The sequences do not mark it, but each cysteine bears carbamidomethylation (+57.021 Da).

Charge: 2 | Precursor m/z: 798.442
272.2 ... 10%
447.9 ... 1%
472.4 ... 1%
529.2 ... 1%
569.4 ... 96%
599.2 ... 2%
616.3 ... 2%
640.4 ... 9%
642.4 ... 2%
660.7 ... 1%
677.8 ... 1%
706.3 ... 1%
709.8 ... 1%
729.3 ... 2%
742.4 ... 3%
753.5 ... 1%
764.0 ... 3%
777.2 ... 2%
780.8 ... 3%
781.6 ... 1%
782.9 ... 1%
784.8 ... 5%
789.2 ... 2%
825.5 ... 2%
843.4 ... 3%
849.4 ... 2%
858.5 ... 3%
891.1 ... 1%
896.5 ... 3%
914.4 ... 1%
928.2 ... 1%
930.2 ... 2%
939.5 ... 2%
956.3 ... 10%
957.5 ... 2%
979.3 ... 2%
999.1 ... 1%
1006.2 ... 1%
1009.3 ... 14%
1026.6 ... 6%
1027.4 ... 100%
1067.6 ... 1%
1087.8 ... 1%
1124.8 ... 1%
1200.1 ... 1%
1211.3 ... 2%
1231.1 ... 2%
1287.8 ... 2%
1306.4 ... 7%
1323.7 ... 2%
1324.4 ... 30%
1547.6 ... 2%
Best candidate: ASAAEVISNLAPSIPR
How sure: 0.99
Chemical formula: C69H118N20O23 | Monoisotopic mass: 1594.8679 Da | Backbone bonds with an ion: 5 of 15 | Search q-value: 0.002 | Protein match: Major ampullate spidroin 3B variant 1 (MaSp3B1, A0A8X6QY90)
Fragment matches:
y2+: 272.2
y5+: 569.4
y6+: 640.4
b8+: 729.3
parent-H2O++: 789.2
b9+: 843.4
b10+: 956.3
b10+ iso1: 957.5
b11-H2O+: 1009.3
b11+: 1027.4
b14+: 1324.4

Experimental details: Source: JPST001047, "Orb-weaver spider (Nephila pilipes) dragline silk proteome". The sample was taken from Nephila pilipes. Experimental condition: material: dragline silk. Proteins were cut into peptides with trypsin. Which instrument? LTQ Orbitrap. Fragment masses are of low resolution, good to about 0.5 m/z.